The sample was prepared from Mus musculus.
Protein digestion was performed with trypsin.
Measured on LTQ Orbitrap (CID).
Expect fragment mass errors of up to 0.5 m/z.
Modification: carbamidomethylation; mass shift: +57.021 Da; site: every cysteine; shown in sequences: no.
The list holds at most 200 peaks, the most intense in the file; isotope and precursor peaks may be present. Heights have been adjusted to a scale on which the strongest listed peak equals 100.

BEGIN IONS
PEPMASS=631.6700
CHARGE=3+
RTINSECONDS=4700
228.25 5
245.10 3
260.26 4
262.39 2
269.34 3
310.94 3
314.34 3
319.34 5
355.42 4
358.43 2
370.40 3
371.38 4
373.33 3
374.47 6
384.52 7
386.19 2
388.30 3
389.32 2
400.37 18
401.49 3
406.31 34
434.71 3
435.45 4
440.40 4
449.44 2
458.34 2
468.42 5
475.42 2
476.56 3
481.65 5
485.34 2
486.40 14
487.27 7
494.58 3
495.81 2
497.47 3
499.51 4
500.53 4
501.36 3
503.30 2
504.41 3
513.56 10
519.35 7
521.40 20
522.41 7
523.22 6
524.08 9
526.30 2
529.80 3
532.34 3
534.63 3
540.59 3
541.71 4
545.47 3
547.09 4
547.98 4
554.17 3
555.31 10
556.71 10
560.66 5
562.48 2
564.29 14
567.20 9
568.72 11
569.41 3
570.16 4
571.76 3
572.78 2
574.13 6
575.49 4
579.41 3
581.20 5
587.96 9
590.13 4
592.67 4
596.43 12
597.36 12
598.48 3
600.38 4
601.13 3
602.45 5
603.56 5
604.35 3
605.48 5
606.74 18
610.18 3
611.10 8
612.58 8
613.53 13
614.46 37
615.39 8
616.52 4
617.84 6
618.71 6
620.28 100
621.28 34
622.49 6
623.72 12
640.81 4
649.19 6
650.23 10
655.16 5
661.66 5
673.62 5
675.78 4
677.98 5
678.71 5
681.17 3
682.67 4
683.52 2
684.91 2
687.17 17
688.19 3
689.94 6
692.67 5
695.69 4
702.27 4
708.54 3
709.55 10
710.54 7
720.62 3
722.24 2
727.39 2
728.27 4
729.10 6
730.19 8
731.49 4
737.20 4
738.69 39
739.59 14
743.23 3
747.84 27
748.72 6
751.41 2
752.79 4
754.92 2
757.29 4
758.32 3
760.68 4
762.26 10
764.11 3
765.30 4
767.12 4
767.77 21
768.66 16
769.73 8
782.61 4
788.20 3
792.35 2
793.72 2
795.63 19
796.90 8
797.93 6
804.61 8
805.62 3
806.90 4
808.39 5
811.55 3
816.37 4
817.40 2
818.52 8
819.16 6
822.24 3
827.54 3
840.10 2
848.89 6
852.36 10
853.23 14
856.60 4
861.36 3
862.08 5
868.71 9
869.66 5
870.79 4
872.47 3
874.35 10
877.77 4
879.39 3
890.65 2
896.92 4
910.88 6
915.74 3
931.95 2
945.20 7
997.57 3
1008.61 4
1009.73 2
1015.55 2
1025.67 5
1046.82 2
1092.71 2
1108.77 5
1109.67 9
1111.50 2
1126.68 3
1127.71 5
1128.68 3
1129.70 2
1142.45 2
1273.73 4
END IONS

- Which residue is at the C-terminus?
  Lysine, K.

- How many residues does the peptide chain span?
  The peptide is 16 residues long.

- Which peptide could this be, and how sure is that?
  ATLNPVWNETFVFNLK
Confidence in the match: confident, 99%

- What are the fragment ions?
  y5 620.28, y12-H2O(2+) 738.69, y5 isotope 621.28, y12(2+) 747.84, y4 521.40, y13-H2O(2+) 795.63, b4 400.37, b12(2+) 687.17, b6 596.43, b9(2+) 513.56, b15(2+) 874.35, y9(2+) 556.71, y7 868.71, y13(2+) 804.61, y4 isotope 522.41, b9 1025.67, y7 isotope 869.66, y2 260.26, b11 1273.73, y8 997.57, b4 isotope 401.49, b10 1126.68

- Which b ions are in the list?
  b4, b6, b9, b10, b11, b12 and b15.

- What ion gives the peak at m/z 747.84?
  m/z 747.84, ion y12(2+), the last 12 residues (PVWNETFVFNLK), charge 2+.